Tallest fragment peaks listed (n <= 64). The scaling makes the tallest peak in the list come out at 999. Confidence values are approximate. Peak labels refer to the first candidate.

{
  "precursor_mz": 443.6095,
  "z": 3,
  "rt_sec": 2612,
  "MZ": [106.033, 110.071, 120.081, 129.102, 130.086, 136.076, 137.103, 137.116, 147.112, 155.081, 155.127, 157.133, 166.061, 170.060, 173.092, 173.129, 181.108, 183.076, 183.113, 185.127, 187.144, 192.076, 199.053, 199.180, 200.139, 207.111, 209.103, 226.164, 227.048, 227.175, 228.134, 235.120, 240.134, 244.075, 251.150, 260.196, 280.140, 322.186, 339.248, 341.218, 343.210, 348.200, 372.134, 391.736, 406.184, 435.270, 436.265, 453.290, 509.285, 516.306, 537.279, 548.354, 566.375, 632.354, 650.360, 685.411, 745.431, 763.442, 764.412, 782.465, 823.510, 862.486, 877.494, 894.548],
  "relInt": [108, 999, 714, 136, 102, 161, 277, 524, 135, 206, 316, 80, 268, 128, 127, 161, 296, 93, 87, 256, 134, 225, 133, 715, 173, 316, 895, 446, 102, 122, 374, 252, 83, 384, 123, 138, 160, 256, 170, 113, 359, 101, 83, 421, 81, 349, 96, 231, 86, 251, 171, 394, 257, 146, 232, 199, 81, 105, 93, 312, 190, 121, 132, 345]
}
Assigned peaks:
155.127,y1 +K[Label:13C(6)15N(2)]
226.164,y2 +A
339.248,y3 +L
453.290,y4 +N
566.375,y5 +L
823.510,y8 +GSL
894.548,y9 +A
516.306,y10^2+ +H
227.175,b2 +LI
435.270,b4 +AH
650.360,b7 +AGS
763.442,b8 +L
137.116,y1-H2O
436.265,y4-NH3
632.354,b7-H2O
745.431,b8-H2O
199.180,a2
280.140,internal AHA
322.186,internal IAH
341.218,internal LLN
110.071,Imm-H
Putative peptide: LIAHAGSLLNLAK[Label:13C(6)15N(2)]
Assignment confidence: 0.99
Mods: a heavy SILAC label on K13; Precursor mass error: -0.0 ppm; Bond coverage: 10 of 12; Source protein: Nucleolar protein 58 (NOP58, Q9Y2X3); Position in protein: 298-310; Neutral mass: 1327.807 Da; Residues the ladder does not order: G6-S7

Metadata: Taxonomy: Homo sapiens. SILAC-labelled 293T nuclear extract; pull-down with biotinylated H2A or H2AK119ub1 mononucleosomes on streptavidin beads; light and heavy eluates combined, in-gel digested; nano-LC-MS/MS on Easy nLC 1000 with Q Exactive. Experimental condition: strain: HEK293T; material: nuclear extract pull-down; extract: mononucleosome pull-down, in-gel digest; bait: H2AK119ub1 mononucleosome and unmodified H2A mononucleosome mixed. Enzymatic digestion was performed using trypsin. Spectra were acquired by HCD fragmentation; the instrument was Q Exactive.